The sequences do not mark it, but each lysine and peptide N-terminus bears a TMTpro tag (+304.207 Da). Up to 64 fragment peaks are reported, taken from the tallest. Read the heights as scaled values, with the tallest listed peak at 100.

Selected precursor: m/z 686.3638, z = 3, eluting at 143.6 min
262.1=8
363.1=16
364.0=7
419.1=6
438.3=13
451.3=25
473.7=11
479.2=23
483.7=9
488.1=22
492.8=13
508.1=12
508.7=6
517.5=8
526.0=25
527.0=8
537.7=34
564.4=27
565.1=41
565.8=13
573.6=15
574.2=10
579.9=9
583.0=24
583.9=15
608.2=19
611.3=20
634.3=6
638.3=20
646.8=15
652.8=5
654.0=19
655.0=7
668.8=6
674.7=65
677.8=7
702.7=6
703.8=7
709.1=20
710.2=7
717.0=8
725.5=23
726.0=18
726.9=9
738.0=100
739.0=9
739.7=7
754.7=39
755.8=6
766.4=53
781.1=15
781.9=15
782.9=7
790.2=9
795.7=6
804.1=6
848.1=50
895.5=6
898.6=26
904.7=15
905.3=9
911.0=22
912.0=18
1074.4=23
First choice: TNLLEASIEQAGYTSR
Probability: 0.90
Not ruled out: none
Observed mass: 2056.070 Da
Residues whose order the peaks leave open: T1-I8, S15-R16
Interpreted peaks: {"262.1": "y2", "363.1": "y3", "508.1": "y4-H2O", "526.0": "y4", "527.0": "y4 13C", "565.1": "b8-H2O^2+ or y5-H2O", "573.6": "b8^2+", "583.0": "y5", "638.3": "b9^2+", "654.0": "y6", "655.0": "y6 13C", "703.8": "y13-H2O^2+", "738.0": "b11^2+", "766.4": "b12^2+", "848.1": "b13^2+", "898.6": "b14^2+", "911.0": "y8"}

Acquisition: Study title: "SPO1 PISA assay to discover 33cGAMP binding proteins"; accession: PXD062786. Sample: Bacillus phage SPO1. Experimental condition: material: phage-infected cell lysate; extract: soluble protein after heat treatment (PISA); multiplexed conditions: buffer control, 3′3′-cGAMP 200 µM, 3′3′-cGG 200 µM; heat gradient 48–58 °C. Enzymatic digestion was performed using trypsin. Which instrument and fragmentation? Orbitrap Eclipse and CID. Fragment masses are of low resolution, good to about 0.5 m/z.